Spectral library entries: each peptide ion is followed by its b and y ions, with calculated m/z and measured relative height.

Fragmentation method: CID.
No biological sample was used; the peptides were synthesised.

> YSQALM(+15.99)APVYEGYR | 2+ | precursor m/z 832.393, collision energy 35
338.182 1 y2
379.161 5 b3
395.204 14 y3
450.198 10 b4
524.246 13 y4
563.282 12 b5
643.316 1 y11^2
687.310 21 y5
707.345 21 y12^2
710.318 20 b6
750.861 3 y13^2
781.355 31 b7
786.378 2 y6
883.431 100 y7
954.468 80 y8
977.476 10 b9
1101.503 72 y9
1140.539 6 b10
1214.587 33 y10
1269.582 9 b11
1285.625 21 y11
1326.604 1 b12
1489.667 3 b13

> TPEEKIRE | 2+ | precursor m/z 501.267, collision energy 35
199.108 9 b2
273.174 1 y4^2
304.162 13 y2
328.150 7 b3
337.695 2 y5^2
402.217 17 y6^2
417.246 19 y3
427.740 27 b7^2
450.743 100 y7^2
457.193 11 b4
545.341 23 y4
585.288 5 b5
674.383 39 y5
698.372 4 b6
803.426 22 y6
900.479 2 y7

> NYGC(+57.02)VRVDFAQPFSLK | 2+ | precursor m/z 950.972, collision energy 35
347.229 6 y3
494.297 3 y4
495.166 2 b4
556.253 2 b9^2
576.308 1 y10^2
591.350 52 y5
594.234 1 b5
655.801 3 b11^2
703.893 5 y12^2
704.327 7 b12^2
719.409 3 y6
750.335 7 b6
777.862 4 b13^2
783.909 2 y13^2
790.446 6 y7
812.419 16 y14^2
821.378 6 b14^2
849.404 5 b7
877.920 5 b15^2
893.951 10 y15^2
937.514 30 y8
964.431 34 b8
1052.541 6 y9
1111.499 6 b9
1151.609 5 y10
1182.536 20 b10
1307.711 3 y11
1310.595 100 b11
1406.779 2 y12
1407.647 3 b12
1554.716 9 b13
1623.831 4 y14
1641.748 4 b14
1754.832 6 b15

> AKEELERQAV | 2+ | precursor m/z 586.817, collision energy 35
200.139 9 b2
286.158 3 b5^2
317.182 2 y3
329.182 9 b3
422.730 2 y7^2
428.730 4 b7^2
458.225 8 b4
473.283 31 y4
487.251 2 y8^2
492.759 25 b8^2
528.278 100 b9^2
551.299 27 y9^2
571.309 11 b5
602.326 24 y5
700.351 10 b6
715.410 25 y6
844.452 33 y7
856.452 13 b7
973.495 66 y8
984.511 4 b8
1055.548 1 b9

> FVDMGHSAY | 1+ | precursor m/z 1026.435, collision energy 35
477.209 12 y4
534.231 9 y5
550.233 2 b5
665.271 25 y6
687.292 58 b6
774.324 73 b7
780.298 21 y7
845.361 100 b8
879.367 1 y8

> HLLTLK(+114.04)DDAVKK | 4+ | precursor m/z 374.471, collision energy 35
147.113 6 y1
182.621 2 b3^2
187.642 4 y3^2
223.160 34 y4^2
225.794 1 y6^3
233.145 6 b4^2
251.150 23 b2
275.208 8 y2
280.674 35 y5^2
306.507 24 y7^3
338.187 38 y6^2
344.201 25 y8^3
350.857 5 b8^3
364.234 34 b3
374.276 1 y3
410.756 7 b6^2
415.578 4 y10^3
445.313 4 y4
450.258 7 b11^3
453.273 2 y11^3
459.256 100 y7^2
465.282 19 b4
468.269 11 b7^2
515.798 24 y8^2
525.783 7 b8^2
560.340 11 y5
561.301 4 b9^2
566.322 4 y9^2
578.366 9 b5
675.367 2 y6

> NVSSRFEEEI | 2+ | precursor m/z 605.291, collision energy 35
214.119 16 b2
261.145 5 y2
301.151 2 b3
388.183 1 b4
390.187 6 y3
475.222 6 b8^2
498.735 2 y8^2
519.230 3 y4
539.744 100 b9^2
544.284 10 b5
548.269 4 y9^2
666.298 5 y5
691.352 6 b6
820.395 23 b7
822.399 2 y6
909.431 6 y7
949.437 26 b8
996.463 70 y8
1078.480 17 b9

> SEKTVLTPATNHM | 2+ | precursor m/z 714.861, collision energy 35
287.117 5 y2
345.177 7 b3
401.160 3 y3
442.718 7 y8^2
446.225 14 b4
492.253 6 y9^2
502.208 6 y4
514.785 3 b10^2
545.293 23 b5
571.806 2 b11^2
573.245 4 y5
606.824 40 y11^2
640.336 38 b12^2
658.377 35 b6
670.298 100 y6
671.345 28 y12^2
759.425 37 b7
771.345 71 y7
856.477 1 b8
884.429 69 y8
927.515 3 b9
983.498 34 y9
1028.562 2 b10
1084.546 40 y10
1142.605 5 b11
1212.641 2 y11

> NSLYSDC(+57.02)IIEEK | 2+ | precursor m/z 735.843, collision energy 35
276.155 6 y2
315.166 39 b3
405.198 19 y3
478.230 15 b4
518.282 18 y4
565.262 4 b5
578.763 5 y9^2
631.366 5 y5
635.305 24 y10^2
678.821 7 y11^2
680.289 6 b6
791.397 12 y6
840.319 2 b7
906.424 21 y7
953.403 7 b8
993.456 95 y8
1066.487 19 b9
1156.519 100 y9
1195.530 7 b10
1269.603 16 y10
1324.573 6 b11

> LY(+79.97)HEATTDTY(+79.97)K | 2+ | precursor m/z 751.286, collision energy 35
357.121 17 b2
390.142 13 y2
491.190 55 y3
494.180 21 b3
573.229 100 y9^2
606.217 19 y4
623.223 41 b4
678.233 13 b10^2
694.260 78 b5
707.265 56 y5
795.307 16 b6
808.312 61 y6
879.350 64 y7
896.355 3 b7
1008.392 33 y8
1011.382 37 b8
1112.430 4 b9
1145.451 59 y9
1355.459 10 b10

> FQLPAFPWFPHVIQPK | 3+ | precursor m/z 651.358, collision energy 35
276.134 16 b2
389.218 12 b3
624.848 8 y10^2
698.382 2 y11^2
704.377 2 b6
733.901 2 y12^2
782.427 100 y13^2
818.488 2 y7
838.969 29 y14^2
854.954 1 b14^2
1248.689 2 y10

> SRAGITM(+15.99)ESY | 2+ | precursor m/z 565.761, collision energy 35
182.081 16 y1
244.140 9 b2
269.113 21 y2
293.669 3 b6^2
315.178 4 b3
367.187 2 b7^2
372.199 2 b4
398.156 10 y3
431.708 10 b8^2
475.224 100 b9^2
485.283 53 b5
545.191 13 y4
586.331 20 b6
646.239 28 y5
733.366 25 b7
759.323 2 y6
816.344 3 y7
862.409 32 b8
887.382 16 y8
949.441 37 b9